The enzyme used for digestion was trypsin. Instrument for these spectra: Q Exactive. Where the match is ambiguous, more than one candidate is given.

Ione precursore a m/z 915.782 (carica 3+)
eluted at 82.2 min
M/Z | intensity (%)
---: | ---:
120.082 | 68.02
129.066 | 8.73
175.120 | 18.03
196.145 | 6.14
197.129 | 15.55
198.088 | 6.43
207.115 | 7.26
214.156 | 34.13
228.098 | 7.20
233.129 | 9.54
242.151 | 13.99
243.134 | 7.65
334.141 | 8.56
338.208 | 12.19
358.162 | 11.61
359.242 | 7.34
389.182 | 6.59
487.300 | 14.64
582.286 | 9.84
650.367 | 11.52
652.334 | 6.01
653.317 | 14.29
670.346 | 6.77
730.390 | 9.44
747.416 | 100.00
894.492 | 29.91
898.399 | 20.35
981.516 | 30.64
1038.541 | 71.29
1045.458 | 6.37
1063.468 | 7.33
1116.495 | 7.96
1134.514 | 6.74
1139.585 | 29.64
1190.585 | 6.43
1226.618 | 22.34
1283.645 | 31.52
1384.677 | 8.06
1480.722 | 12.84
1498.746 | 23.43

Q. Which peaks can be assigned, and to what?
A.
imm(F): 120.082
int(GA): 129.066
y1+: 175.120
a2+: 214.156
b2+: 242.151
int(LE): 243.134
int(DFA): 334.141
b3-NH3+: 338.208
int(LED): 358.162
y3+: 359.242
int(GSFP): 389.182
y5+: 487.300
b5-NH3+: 582.286
y6+: 650.367
b6-H2O+: 652.334
b6-NH3+: 653.317
b6+: 670.346
y7-NH3+: 730.390
y7+: 747.416
y8+: 894.492
b8-H2O+: 898.399
y9+: 981.516
y10+: 1038.541
b9-H2O+: 1045.458
b9+: 1063.468
b10-H2O+: 1116.495
b10+: 1134.514
y11+: 1139.585
y12+: 1226.618
y13+: 1283.645
y14+: 1384.677
y16-H2O+: 1480.722
y16+: 1498.746

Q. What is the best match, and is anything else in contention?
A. QILEDAMDFALGGTGSTGSFPYGAALR, probability 0.99

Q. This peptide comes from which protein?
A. Putative 5'-nucleotidase (TPHV1_50079, A0A0B7GVV9, Treponema phagedenis), residues 478 to 504; it is shared, with other genes numbering 1.

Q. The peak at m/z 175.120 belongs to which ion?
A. The ion y1+ accounts for m/z 175.120: the last residue (R), charge 1+.